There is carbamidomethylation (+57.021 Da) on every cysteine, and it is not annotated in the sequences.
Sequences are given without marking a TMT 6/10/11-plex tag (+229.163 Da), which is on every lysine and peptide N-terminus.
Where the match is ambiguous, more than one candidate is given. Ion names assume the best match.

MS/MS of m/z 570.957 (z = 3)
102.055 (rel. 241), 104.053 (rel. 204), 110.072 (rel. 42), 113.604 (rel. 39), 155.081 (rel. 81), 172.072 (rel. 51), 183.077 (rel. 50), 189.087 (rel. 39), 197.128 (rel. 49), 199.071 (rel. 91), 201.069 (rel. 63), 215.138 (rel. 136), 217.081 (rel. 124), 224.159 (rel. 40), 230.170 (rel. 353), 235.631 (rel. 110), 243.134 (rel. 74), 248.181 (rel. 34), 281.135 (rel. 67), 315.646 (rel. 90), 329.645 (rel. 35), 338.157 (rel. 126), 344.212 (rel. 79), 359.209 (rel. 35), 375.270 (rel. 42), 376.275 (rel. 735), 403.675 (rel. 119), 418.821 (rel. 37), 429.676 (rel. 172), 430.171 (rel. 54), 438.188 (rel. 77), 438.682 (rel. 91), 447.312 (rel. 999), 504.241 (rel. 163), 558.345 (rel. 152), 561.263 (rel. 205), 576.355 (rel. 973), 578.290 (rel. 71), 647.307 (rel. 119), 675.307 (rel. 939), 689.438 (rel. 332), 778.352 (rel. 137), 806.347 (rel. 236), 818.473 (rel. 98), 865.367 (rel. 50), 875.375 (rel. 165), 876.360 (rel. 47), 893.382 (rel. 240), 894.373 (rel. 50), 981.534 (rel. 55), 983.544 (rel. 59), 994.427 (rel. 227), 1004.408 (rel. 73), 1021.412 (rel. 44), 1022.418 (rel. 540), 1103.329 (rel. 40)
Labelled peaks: 376.275 is y1 | 447.312 is y2 | 224.159 is y2++ | 576.355 is y3 | 689.438 is y4 | 818.473 is y5 | 344.212 is b1 | 504.241 is b2 | 561.263 is b3 | 675.307 is b4 | 806.347 is b5 | 893.382 is b6 | 1022.418 is b7 | 558.345 is y3-H2O | 875.375 is b6-H2O | 876.360 is b6-NH3 | 1004.408 is b7-H2O | 647.307 is a4 | 778.352 is a5 | 994.427 is a7 | 172.072 is internal GN | 189.087 is internal SE-CO | 199.071 is internal SE-H2O | 215.138 is internal EI-CO | 217.081 is internal SE | 243.134 is internal EI | 102.055 is imm. E | 104.053 is imm. M | 230.170 is intact tag
Peptide call: NCGNMSEIEAK
Est. probability: 99%
Formula: C64[13C]8H121N17[15N]2O24S2
Explained intensity: 81%
Backbone bonds with an ion: 10 of 10
Source protein: Talin-1 (TLN1, P54939)
Species: Gallus gallus
Order not shown by the fragments: none

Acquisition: Species sampled: Gallus gallus. Experimental condition: strain: specific-pathogen-free chicken; material: bursa of Fabricius; fraction: 5. Digest: trypsin. The mass spectrometer used was Q Exactive Plus, with HCD as the fragmentation method.